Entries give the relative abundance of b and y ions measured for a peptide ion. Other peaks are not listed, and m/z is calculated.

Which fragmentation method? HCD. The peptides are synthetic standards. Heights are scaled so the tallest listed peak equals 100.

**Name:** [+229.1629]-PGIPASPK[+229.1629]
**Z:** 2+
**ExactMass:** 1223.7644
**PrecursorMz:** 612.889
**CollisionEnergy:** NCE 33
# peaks
384.244 ... 23 [b2+]
473.328 ... 31 [y2+]
497.328 ... 100 [b3+]
560.361 ... 8 [y3+]
728.450 ... 100 [y5+]
752.450 ... 8 [b6+]

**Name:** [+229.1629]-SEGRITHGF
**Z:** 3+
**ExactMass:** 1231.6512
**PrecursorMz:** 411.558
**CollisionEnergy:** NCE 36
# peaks
166.086 ... 87 [y1+]
223.108 ... 31 [y2+]
317.202 ... 21 [b1+]
330.187 ... 79 [b4++]
360.167 ... 7 [y3+]
386.729 ... 11 [b5++]
437.253 ... 100 [b6++]
446.245 ... 39 [b2+]
461.214 ... 5 [y4+]
503.266 ... 13 [b3+]
505.783 ... 11 [b7++]
534.293 ... 6 [b8++]
659.367 ... 4 [b4+]
873.499 ... 11 [b6+]

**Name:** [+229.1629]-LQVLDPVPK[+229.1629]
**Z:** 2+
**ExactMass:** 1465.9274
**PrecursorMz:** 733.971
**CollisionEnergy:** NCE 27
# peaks
343.254 ... 16 [b1+]
376.276 ... 2 [y1+]
471.313 ... 15 [b2+]
473.328 ... 82 [y2+]
570.381 ... 15 [b3+]
572.397 ... 2 [y3+]
669.450 ... 100 [y4+]
683.465 ... 15 [b4+]
784.477 ... 10 [y5+]
798.492 ... 100 [b5+]
895.545 ... 2 [b6+]
897.561 ... 6 [y6+]
994.613 ... 17 [b7+]
996.629 ... 3 [y7+]
1124.688 ... 3 [y8+]

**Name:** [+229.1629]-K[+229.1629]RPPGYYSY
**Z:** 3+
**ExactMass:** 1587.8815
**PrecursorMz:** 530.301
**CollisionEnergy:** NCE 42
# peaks
182.081 ... 100 [y1+]
269.113 ... 22 [y2+]
294.218 ... 2 [b1++]
372.268 ... 6 [b2++]
469.321 ... 5 [b4++]
497.832 ... 41 [b5++]
579.363 ... 33 [b6++]
587.428 ... 6 [b1+]
660.895 ... 10 [b7++]
743.529 ... 3 [b2+]
846.367 ... 4 [y7+]

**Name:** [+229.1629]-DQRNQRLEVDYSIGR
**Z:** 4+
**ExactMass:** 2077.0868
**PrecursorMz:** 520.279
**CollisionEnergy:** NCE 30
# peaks
175.119 ... 2 [y1+]
232.140 ... 2 [y2+]
315.182 ... 1 [b3++]
343.191 ... 1 [b6+++]
345.197 ... 62 [b1+]
423.900 ... 3 [b8+++]
432.257 ... 4 [y4+]
495.265 ... 15 [b10+++]
578.630 ... 100 [b12+++]
595.320 ... 6 [y5+]
710.347 ... 1 [y6+]

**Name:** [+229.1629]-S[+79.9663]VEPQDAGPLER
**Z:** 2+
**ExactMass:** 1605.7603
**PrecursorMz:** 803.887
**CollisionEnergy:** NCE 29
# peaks
175.119 ... 25 [y1+]
304.162 ... 3 [y2+]
397.169 ... 19 [b1+]
491.751 ... 5 [y9++]
496.237 ... 2 [b2+]
514.298 ... 4 [y4+]
571.320 ... 9 [y5+]
625.280 ... 34 [b3+]
642.357 ... 100 [y6+]
757.384 ... 7 [y7+]
850.391 ... 3 [b5+]
885.442 ... 12 [y8+]
965.418 ... 19 [b6+]
982.495 ... 51 [y9+]
1036.455 ... 3 [b7+]
1111.538 ... 10 [y10+]
1210.606 ... 12 [y11+]
1432.656 ... 2 [b11+]

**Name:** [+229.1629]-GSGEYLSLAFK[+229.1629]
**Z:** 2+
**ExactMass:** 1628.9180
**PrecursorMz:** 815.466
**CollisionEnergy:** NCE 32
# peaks
287.192 ... 23 [b1+]
374.224 ... 21 [b2+]
376.276 ... 100 [y1+]
431.245 ... 15 [b3+]
523.344 ... 92 [y2+]
560.288 ... 87 [b4+]
594.381 ... 84 [y3+]
707.465 ... 40 [y4+]
723.351 ... 72 [b5+]
794.497 ... 90 [y5+]
836.435 ... 83 [b6+]
907.581 ... 48 [y6+]
923.467 ... 71 [b7+]
1036.551 ... 59 [b8+]
1070.645 ... 50 [y7+]
1107.588 ... 89 [b9+]
1199.687 ... 8 [y8+]
1254.657 ... 38 [b10+]
1256.709 ... 21 [y9+]
1343.741 ... 20 [y10+]

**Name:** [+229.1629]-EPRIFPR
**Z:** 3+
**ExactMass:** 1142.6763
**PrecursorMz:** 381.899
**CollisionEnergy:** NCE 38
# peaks
175.119 ... 26 [y1+]
210.124 ... 1 [y3++]
272.172 ... 20 [y2+]
306.687 ... 25 [b3++]
344.716 ... 4 [y5++]
359.213 ... 60 [b1+]
363.229 ... 7 [b4++]
393.243 ... 100 [y6++]
419.240 ... 18 [y3+]
436.763 ... 9 [b5++]
456.266 ... 4 [b2+]
532.324 ... 22 [y4+]
612.367 ... 1 [b3+]
725.451 ... 1 [b4+]

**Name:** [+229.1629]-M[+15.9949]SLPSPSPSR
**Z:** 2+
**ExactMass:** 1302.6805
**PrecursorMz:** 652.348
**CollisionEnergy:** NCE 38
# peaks
175.119 ... 81 [y1+]
262.151 ... 4 [y2+]
359.204 ... 29 [y3+]
364.190 ... 2 [y7++]
377.206 ... 25 [b1+]
420.732 ... 1 [y8++]
446.236 ... 6 [y4+]
464.238 ... 24 [b2+]
543.289 ... 33 [y5+]
577.322 ... 39 [b3+]
630.321 ... 10 [y6+]
674.374 ... 1 [b4+]
727.373 ... 100 [y7+]
761.406 ... 13 [b5+]
840.457 ... 45 [y8+]
927.489 ... 46 [y9+]
945.491 ... 8 [b7+]
1129.576 ... 2 [b9+]